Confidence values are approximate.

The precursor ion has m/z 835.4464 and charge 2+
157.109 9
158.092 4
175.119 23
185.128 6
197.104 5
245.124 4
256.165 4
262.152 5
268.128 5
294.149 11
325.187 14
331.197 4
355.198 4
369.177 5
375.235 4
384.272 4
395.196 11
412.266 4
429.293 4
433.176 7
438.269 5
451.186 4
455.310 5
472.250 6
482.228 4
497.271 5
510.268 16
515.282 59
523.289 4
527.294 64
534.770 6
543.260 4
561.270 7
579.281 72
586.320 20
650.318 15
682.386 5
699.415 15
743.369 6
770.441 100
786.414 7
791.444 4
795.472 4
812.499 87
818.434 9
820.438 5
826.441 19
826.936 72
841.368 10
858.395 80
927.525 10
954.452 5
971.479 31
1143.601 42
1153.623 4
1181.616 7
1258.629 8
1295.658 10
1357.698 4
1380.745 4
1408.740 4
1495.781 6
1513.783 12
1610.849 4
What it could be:
- RGVVDSEDIPLNLSR | about even
- RGVVDSEDLPLNISR | about even
The I/L forms fit the peaks equally well.
Measured neutral mass: 1668.878 Da
Ion assignments (best match):
- y1, 175.119
- y2, 262.152
- y3, 375.235
- y6, 699.415
- y7, 812.499
- y8, 927.525
- y10, 1143.601
- y11, 1258.629
- y12, 1357.698
- y14, 1513.783
- b4, 412.266
- b5, 527.294
- b7, 743.369
- b8, 858.395
- b9, 971.479
- b10++, 534.770
- b11, 1181.616
- b12, 1295.658
- b13, 1408.740
- b14, 1495.781
- y1-H2O, 157.109
- y1-NH3, 158.092
- y2-NH3, 245.124
- y4-NH3, 472.250
- y6-NH3, 682.386
- y7-NH3, 795.472
- b2-NH3, 197.104
- b5-NH3, 510.268
- b8-NH3, 841.368
- b9-NH3, 954.452
- a4, 384.272
- a11, 1153.623
- a13, 1380.745
- parent-H2O++, 826.441
- parent-NH3++, 826.936
- int GVV, 256.165
- int PLN, 325.187
- int IPLN, 438.269

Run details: organism=Homo sapiens. The fragments were produced by HCD.